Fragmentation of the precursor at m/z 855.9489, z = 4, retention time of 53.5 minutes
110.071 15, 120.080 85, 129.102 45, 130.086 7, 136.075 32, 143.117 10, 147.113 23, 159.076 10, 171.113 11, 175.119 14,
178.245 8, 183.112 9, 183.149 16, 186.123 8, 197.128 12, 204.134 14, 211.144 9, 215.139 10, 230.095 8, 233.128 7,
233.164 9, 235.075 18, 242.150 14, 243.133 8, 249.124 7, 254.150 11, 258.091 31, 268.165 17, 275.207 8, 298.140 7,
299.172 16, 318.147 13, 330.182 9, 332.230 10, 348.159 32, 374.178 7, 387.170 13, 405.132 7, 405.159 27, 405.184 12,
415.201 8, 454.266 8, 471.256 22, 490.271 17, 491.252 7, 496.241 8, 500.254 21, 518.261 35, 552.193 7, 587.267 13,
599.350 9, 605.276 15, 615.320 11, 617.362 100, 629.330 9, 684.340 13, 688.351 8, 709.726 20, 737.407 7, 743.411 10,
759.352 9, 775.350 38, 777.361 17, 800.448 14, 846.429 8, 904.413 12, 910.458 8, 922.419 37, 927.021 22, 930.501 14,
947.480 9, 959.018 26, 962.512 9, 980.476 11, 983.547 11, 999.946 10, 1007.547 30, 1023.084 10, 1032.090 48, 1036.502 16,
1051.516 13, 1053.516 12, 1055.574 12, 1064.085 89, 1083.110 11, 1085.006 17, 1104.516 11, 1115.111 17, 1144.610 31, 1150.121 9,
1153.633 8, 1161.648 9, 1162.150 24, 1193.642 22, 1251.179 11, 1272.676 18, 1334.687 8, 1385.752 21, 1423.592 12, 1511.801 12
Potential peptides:
  M[Oxidation]SIGLPC[Carbamidomethyl]FISATPLGM[Oxidation]LTLLQHYNIPTSGKK | firm, 99%
Modified residues: oxidation on M1, carbamidomethylation on C7 and oxidation on M16
Elemental formula: C153H250N38O44S3
Cleavages seen: 22 of 30
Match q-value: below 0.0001
Protein: Bifunctional protein FolD (folD, A0A0S3UI34)
Location: 131-161
Protein's organism: Prevotella intermedia
Measured neutral mass: 3419.766 Da
Annotated peaks: [(617.362, "y6+"), (1064.085, "y19++"), (120.080, "imm(F)"), (1032.090, "y19-CH4SO++"), (129.102, "y1-H2O+"), (775.350, "b7+"), (922.419, "b8+"), (518.261, "b5+"), (136.075, "imm(Y)"), (348.159, "b3+"), (258.091, "internal PC[Carbamidomethyl]"), (1144.610, "y10+"), (1007.547, "y9+"), (405.159, "internal PC[Carbamidomethyl]F"), (959.018, "y17++"), (1162.150, "y22-CH4SO++ isotope"), (147.113, "y1+"), (1193.642, "y22++"), (927.021, "y17-CH4SO++"), (471.256, "internal PTSGK"), (500.254, "b5-H2O+"), (1385.752, "y12+"), (709.726, "y19+++"), (235.075, "b2+"), (1272.676, "y11+"), (490.271, "a5+"), (268.165, "internal GLP"), (183.149, "internal LP-CO"), (605.276, "internal PC[Carbamidomethyl]FIS"), (110.071, "imm(H)"), (800.448, "y14++"), (242.150, "internal LQ"), (930.501, "y16++"), (387.170, "b4-H2O+"), (318.147, "internal LGM[Oxidation]"), (197.128, "internal LT-H2O"), (1055.574, "y19-NH3++"), (904.413, "b8-H2O+"), (405.184, "b4+"), (1104.516, "b10-H2O+"), (171.113, "internal IG"), (615.320, "b6+"), (143.117, "internal IG-CO"), (159.076, "internal SA"), (743.411, "y20+++"), (332.230, "y3+"), (215.139, "internal LT"), (1161.648, "y22-CH4SO++"), (1150.121, "y21++"), (599.350, "y6-H2O+"), (629.330, "internal PLGM[Oxidation]LT"), (211.144, "internal LP"), (186.123, "internal GK"), (275.207, "y2+"), (454.266, "b5-CH4SO+"), (415.201, "internal PLGM[Oxidation]"), (230.095, "internal PC[Carbamidomethyl]-CO"), (130.086, "y1-NH3+")]

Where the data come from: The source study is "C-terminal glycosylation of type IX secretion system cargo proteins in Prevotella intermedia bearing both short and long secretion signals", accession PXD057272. Organism(s): Prevotella intermedia ATCC 25611 = DSM 20706. The sample: strain: ATCC 25611; medium: brain-heart infusion and tryptic soy broth with hemin, vitamin K and cysteine; time: 24 h growth. Digestion of the proteins employed trypsin. The peptides were measured on Orbitrap Fusion Lumos.